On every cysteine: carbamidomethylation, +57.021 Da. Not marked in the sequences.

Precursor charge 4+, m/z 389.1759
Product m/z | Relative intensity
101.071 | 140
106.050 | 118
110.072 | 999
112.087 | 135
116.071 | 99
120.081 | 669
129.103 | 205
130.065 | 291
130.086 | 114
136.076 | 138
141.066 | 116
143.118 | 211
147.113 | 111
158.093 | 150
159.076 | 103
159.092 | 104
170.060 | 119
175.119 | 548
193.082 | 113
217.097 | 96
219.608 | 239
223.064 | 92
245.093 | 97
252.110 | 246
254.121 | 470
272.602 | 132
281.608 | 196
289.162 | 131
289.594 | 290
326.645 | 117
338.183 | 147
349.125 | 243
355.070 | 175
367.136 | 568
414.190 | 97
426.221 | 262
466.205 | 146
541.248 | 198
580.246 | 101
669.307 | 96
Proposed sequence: HNDVNFGTQDHNR
Conf.: 99%
Theoretical neutral mass: 1552.6767 Da
Matched intensity: 59%
Fragment assignments: 110.072 immonium H | 120.081 immonium F | 367.136 b3+ | 175.119 y1+ | 426.221 y3+ | 252.110 b2+ | 349.125 b3-H2O+ | 541.248 y4+ | 158.093 y1-NH3+ | 466.205 b4+ | 101.071 immonium Q | 112.087 immonium R-NH3 | 289.162 y2+ | 326.645 y5-NH3++ | 141.066 internal GT-H2O | 159.076 internal GT | 580.246 b5+ | 414.190 y7++ | 669.307 y5+

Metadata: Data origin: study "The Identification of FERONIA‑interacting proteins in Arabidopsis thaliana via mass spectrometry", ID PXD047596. The sample was taken from Arabidopsis thaliana. The peptides result from digestion with trypsin. Acquired on Q Exactive HF-X with HCD.